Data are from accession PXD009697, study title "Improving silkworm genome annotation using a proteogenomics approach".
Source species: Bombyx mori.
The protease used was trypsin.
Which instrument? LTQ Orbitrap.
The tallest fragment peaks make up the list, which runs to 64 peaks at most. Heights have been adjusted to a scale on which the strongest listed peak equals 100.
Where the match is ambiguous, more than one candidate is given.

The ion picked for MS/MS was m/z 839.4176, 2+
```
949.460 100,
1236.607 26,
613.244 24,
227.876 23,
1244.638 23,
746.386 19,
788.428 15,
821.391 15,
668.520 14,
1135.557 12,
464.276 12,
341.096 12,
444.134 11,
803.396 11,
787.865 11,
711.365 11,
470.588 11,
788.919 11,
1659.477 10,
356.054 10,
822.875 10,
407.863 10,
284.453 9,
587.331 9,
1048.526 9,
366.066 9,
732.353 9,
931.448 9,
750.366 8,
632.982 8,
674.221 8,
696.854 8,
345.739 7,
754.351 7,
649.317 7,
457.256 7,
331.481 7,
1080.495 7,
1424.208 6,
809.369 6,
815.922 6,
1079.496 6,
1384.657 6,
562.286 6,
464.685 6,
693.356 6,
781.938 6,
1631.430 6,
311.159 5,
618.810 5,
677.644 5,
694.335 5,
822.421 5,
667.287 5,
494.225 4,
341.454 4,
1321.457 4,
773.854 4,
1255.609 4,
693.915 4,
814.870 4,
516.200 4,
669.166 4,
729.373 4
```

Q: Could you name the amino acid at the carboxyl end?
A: Lysine, i.e. K.

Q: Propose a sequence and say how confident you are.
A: GEVGVTSVPGKEDEFK 99%

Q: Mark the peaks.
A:
| m/z | ion |
|---|---|
| 667.287 | y5 |
| 949.460 | y8 |
| 1048.526 | y9 |
| 1135.557 | y10 |
| 1236.607 | y11 |
| 618.810 | y11²⁺ |
| 696.854 | y13²⁺ |
| 746.386 | y14²⁺ |
| 729.373 | b8 |
| 1255.609 | b13 |
| 1384.657 | b14 |
| 931.448 | y8-H2O |
| 711.365 | b8-H2O |
| 562.286 | b12-NH3²⁺ |

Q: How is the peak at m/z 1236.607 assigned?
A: The signal at m/z 1236.607 corresponds to y11, namely the last 11 residues (TSVPGKEDEFK), charge 1+.

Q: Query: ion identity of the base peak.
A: Ion y8 is the peak at m/z 949.460: the last 8 residues (PGKEDEFK), charge 1+.

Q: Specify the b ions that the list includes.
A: b8, b13 and b14.

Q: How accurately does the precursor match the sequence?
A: The computed m/z is 839.4201; the error is therefore -3.0 ppm.